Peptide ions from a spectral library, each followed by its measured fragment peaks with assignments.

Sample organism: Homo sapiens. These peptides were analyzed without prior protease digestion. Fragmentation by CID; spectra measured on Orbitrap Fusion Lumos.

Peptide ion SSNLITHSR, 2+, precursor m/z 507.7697
151.083; I=54
178.262; I=100
221.960; I=8
262.150; I=17 = y2
289.114; I=7 = b3
334.085; I=18
374.202; I=9 = a4
378.076; I=8
395.127; I=8
396.085; I=33
399.208; I=17 = y3
402.196; I=18 = b4
420.738; I=19 = y7 2+
451.749; I=33
464.544; I=9
482.248; I=15 = y4-H2O
485.477; I=7
487.562; I=16
489.281; I=7
489.563; I=19
489.748; I=8
489.787; I=11
489.839; I=8
489.901; I=7
489.946; I=17
490.280; I=18
490.629; I=7
490.765; I=8
491.055; I=24
543.857; I=7
546.991; I=7
547.362; I=7
549.492; I=23
549.743; I=7
554.617; I=8
562.379; I=10
592.847; I=31
593.094; I=7
613.339; I=53 = y5
726.424; I=8 = y6
Estimated probability: 0.99

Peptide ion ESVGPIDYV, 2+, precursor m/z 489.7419
151.081; I=14
166.086; I=13
178.258; I=45
188.071; I=19
205.096; I=18
267.134; I=16
279.096; I=17
281.149; I=51 = y2
282.181; I=63
307.678; I=58
334.107; I=19
378.164; I=18 = y3-H2O
395.192; I=66
396.173; I=55 = y3
400.983; I=15
423.707; I=19
431.201; I=21
455.191; I=25
455.228; I=17
459.711; I=23
465.250; I=22
471.226; I=41
472.266; I=73
514.298; I=28
565.298; I=14 = b6-H2O
583.308; I=67 = b6
583.346; I=55
606.314; I=16 = y5
614.349; I=73
644.340; I=32
660.333; I=37
663.333; I=22 = y6
678.343; I=100
698.334; I=84 = b7
711.404; I=15
756.439; I=18
759.406; I=13
774.448; I=42
846.404; I=16
861.398; I=68 = b8
Estimated probability: 0.99

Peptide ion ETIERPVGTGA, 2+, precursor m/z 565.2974
151.085; I=23
178.254; I=20
178.264; I=33
260.196; I=10
287.134; I=19 = y4-H2O
305.145; I=19 = y4
483.301; I=7
491.176; I=10
491.284; I=9
492.259; I=17 = b9 2+
500.183; I=22
501.266; I=35 = y6
502.762; I=12
524.724; I=11
525.272; I=10
533.732; I=25
534.707; I=8
538.282; I=10
541.695; I=11
543.715; I=13
543.780; I=9
546.734; I=12
546.784; I=7
547.287; I=100
547.715; I=23
549.252; I=14
611.314; I=23 = b5-H2O
629.324; I=13 = b5
657.368; I=30 = y7
662.334; I=9
710.321; I=9
786.411; I=12 = y8
807.437; I=46 = b7-H2O
825.349; I=15
825.448; I=15 = b7
871.265; I=31
896.386; I=20
899.496; I=10 = y9
965.507; I=28 = b9-H2O
993.408; I=8
Estimated probability: 0.99